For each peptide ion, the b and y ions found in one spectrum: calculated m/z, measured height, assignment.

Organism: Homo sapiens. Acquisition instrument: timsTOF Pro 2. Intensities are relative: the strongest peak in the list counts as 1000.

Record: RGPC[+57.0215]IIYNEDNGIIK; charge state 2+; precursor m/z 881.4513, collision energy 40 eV
260.20 = 686 <y2>
311.18 = 371 <b3>
430.30 = 386 <y4>
471.21 = 143 <b4>
544.35 = 457 <y5>
584.30 = 657 <b5>
659.37 = 1000 <y6>
697.38 = 757 <b6>
788.41 = 171 <y7>
860.44 = 500 <b7>
974.49 = 300 <b8>
1218.56 = 143 <b10>
1332.60 = 571 <b11>
1605.79 = 171 <y14>

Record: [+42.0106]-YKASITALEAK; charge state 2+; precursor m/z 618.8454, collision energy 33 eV
218.15 = 792 <y2>
460.28 = 1000 <y4>
632.36 = 377 <y6>
745.45 = 453 <y7>
832.48 = 490 <y8>
903.51 = 472 <y9>

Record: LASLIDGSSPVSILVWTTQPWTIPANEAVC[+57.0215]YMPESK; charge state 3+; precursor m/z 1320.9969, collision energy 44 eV
460.24 = 1000 <y4>
498.33 = 377 <b5>
591.28 = 492 <y5>
613.36 = 410 <b6>
748.33 = 738 <y13²⁺>
754.34 = 820 <y6>
844.44 = 492 <b9>
914.37 = 213 <y7>
996.96 = 869 <y17²⁺>
1013.44 = 197 <y8>
1040.56 = 639 <b11>
1060.99 = 229 <y18²⁺>
1084.48 = 639 <y9>
1162.04 = 180 <y20²⁺>
1240.68 = 197 <b13>
1255.08 = 180 <y21²⁺>
1304.61 = 606 <y22²⁺>
1353.76 = 164 <b14>
1361.16 = 377 <y23²⁺>
1452.83 = 738 <b15>
1461.21 = 902 <y25²⁺>
1495.66 = 541 <y13>
1608.74 = 394 <y14>
1638.91 = 164 <b16>

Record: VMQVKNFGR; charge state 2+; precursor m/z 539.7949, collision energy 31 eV
231.12 = 497 <b2>
359.17 = 132 <b3>
379.21 = 333 <y3>
493.25 = 547 <y4>
621.35 = 736 <y5>
700.38 = 208 <b6>
720.42 = 962 <y6>
848.47 = 1000 <y7>
979.51 = 277 <y8>

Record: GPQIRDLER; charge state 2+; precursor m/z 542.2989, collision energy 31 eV
283.14 = 317 <b3>
304.16 = 529 <y2>
396.22 = 240 <b4>
417.25 = 1000 <y3>
532.27 = 558 <y4>
552.33 = 212 <b5>
667.35 = 365 <b6>
688.37 = 115 <y5>
801.46 = 308 <y6>
909.48 = 961 <b8>

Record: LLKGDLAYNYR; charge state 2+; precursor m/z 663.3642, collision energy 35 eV
338.18 = 641 <y2>
452.23 = 528 <y3>
527.32 = 348 <b5>
615.29 = 382 <y4>
640.40 = 247 <b6>
686.33 = 798 <y5>
799.41 = 674 <y6>
914.44 = 562 <y7>
971.46 = 1000 <y8>
988.55 = 225 <b9>
1099.55 = 978 <y9>

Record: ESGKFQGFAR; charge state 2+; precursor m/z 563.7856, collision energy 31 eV
217.08 = 699 <b2>
402.20 = 589 <b4>
450.25 = 288 <y4>
549.27 = 630 <b5>
578.30 = 699 <y5>
725.37 = 1000 <y6>
853.47 = 288 <y7>
910.49 = 808 <y8>
952.45 = 301 <b9>